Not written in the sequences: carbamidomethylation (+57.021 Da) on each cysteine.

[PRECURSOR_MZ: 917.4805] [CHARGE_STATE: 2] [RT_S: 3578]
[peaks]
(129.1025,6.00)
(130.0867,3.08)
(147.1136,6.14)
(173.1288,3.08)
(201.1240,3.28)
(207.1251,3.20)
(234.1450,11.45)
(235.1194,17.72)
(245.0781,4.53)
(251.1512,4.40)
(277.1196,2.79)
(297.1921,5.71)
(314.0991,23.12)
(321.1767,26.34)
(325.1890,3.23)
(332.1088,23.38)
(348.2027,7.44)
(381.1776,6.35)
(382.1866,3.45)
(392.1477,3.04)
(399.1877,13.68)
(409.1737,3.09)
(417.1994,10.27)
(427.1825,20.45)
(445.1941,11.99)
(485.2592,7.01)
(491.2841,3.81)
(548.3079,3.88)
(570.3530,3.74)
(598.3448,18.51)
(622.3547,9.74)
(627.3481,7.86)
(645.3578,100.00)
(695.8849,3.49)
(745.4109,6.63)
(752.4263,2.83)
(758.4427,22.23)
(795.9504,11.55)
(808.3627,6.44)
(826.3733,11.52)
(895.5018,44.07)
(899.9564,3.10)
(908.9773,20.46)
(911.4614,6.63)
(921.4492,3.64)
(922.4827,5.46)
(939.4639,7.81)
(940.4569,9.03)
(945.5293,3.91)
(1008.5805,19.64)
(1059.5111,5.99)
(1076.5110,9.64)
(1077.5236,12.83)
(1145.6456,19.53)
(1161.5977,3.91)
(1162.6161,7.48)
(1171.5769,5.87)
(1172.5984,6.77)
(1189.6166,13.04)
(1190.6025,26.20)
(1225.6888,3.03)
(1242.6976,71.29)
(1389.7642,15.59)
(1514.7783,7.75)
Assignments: 147.1136 = y1, 234.1450 = y2, 321.1767 = y3, 491.2841 = y5, 548.3079 = y6, 645.3578 = y7, 758.4427 = y8, 895.5018 = y9, 1008.5805 = y10, 1145.6456 = y11, 1242.6976 = y12, 1389.7642 = y13, 245.0781 = b2, 332.1088 = b3, 445.1941 = b4, 826.3733 = b7, 939.4639 = b8, 1076.5110 = b9, 1189.6166 = b10, 129.1025 = y1-H2O, 130.0867 = y1-NH3, 627.3481 = y7-H2O, 1225.6888 = y12-NH3, 314.0991 = b3-H2O, 427.1825 = b4-H2O, 808.3627 = b7-H2O, 921.4492 = b8-H2O, 1171.5769 = b10-H2O, 417.1994 = a4, 911.4614 = a8, 908.9773 = precursor-NH3^2+, 173.1288 = internal-SI-CO, 201.1240 = internal-SI, 207.1251 = internal-PH-CO, 235.1194 = internal-PH, 251.1512 = internal-HI, 325.1890 = internal-LPGG, 348.2027 = internal-PHI, 382.1866 = internal-FPH, 598.3448 = internal-PHIHL, 1077.5236 = b9 isotope
Matches:
1) EDSIFPHIHLPGGISSK: 99%
Modified residues: none; Formula: C83H128N22O25; Calculated monoisotopic mass: 1832.9421 Da; Mass error: +2.4 ppm; Intensity explained: 80%; Cleavages seen: 14 of 16; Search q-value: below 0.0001; Source protein: DNA ligase (SMACR_00082, A0A8S8ZKB7); Location: 756-772; Protein's organism: Sordaria macrospora; Precursor neutral mass: 1832.946 Da

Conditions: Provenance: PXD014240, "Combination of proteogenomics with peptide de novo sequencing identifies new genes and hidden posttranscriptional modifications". Taxonomy: Sordaria macrospora. The sample was digested using trypsin.